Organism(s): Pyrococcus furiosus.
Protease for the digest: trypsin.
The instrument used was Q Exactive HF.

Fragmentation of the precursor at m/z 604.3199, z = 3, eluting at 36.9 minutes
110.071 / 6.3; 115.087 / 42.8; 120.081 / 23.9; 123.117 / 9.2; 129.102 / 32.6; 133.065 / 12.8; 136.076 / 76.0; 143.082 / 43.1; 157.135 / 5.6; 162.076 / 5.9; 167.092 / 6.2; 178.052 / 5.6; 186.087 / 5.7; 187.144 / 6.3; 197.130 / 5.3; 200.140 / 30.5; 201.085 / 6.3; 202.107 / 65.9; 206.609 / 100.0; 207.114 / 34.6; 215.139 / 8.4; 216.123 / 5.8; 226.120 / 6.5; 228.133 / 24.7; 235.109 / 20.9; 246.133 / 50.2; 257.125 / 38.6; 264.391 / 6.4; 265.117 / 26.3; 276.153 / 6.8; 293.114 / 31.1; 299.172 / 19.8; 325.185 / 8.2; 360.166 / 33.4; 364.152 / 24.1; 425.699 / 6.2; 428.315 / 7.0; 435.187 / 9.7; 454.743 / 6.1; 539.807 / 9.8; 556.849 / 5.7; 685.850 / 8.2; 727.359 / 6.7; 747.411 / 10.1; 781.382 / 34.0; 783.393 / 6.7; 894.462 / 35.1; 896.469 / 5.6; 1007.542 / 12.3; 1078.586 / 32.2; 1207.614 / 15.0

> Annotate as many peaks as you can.
276.153 -> y2+ +KE | 781.382 -> y6+ | 894.462 -> y7+ +L | 1007.542 -> y8+ +L | 1078.586 -> y9+ +A | 539.807 -> y9++ | 1207.614 -> y10+ +E | 685.850 -> y11++ +Y | 143.082 -> b2+ +AA | 257.125 -> b3+ +N | 115.087 -> a2+ | 299.172 -> int ANL | 364.152 -> int AYE | 435.187 -> int AYEA | 136.076 -> Imm-Y

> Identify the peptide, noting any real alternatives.
AANLAYEALLYRGEKE - fairly confident

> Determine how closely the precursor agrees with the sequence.
+6.5 ppm, based on a calculated m/z of 604.3160.